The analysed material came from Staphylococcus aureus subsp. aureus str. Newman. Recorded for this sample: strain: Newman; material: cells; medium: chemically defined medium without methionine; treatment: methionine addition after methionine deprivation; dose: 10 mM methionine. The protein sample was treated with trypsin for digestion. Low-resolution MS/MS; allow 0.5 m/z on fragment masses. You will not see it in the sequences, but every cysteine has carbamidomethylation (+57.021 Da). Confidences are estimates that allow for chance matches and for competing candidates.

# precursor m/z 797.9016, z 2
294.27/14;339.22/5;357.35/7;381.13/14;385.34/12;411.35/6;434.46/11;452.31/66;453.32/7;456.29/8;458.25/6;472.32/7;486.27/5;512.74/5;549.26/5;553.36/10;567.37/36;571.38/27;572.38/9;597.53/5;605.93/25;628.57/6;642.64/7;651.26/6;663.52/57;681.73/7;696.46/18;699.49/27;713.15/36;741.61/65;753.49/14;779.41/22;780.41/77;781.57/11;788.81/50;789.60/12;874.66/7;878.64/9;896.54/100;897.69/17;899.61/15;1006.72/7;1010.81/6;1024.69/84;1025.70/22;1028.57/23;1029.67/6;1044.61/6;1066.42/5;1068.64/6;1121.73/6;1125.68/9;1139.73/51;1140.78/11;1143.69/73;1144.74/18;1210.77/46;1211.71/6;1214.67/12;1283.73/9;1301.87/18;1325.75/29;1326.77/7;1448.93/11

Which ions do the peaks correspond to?
y2 +FK 294.27
y4 +AS 452.31
y5 +D 567.37
y6 +E 696.46
y8 +VT 896.54
y9 +K 1024.69
y10 +D 1139.73
y11 +A 1210.77
y11^2 605.93
y12 +D 1325.75
y12^2 663.52
y13^2 +V 713.15
y14^2 +G 741.61
b4 385.34
b5 +A 456.29
b6 +D 571.38
b7 +K 699.49
b9 +VT 899.61
b10 +E 1028.57
b11 +D 1143.69
b12 +A 1214.67
b13 +S 1301.87
b14 +F 1448.93
y7-H2O 779.41
y8-H2O 878.64
y9-H2O 1006.72
y10-H2O 1121.73
b6-H2O 553.36
b11-H2O 1125.68
b13-H2O 1283.73
a4 357.35
precursor-H2O^2 788.81
y4 iso1 453.32
b6 iso1 572.38
y8 iso1 897.69
y9 iso1 1025.70
b10 iso1 1029.67
y10 iso1 1140.78
b11 iso1 1144.74
y11 iso1 1211.71
y12 iso1 1326.77

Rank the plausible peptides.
{"LGVDADKVTEDASFK": "99%"}

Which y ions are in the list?
y2, y4, y5, y6, y8, y9, y10, y11, y12, y13 and y14.

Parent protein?
Acyl carrier protein (acpP, A6QGD2), residues 15 to 29.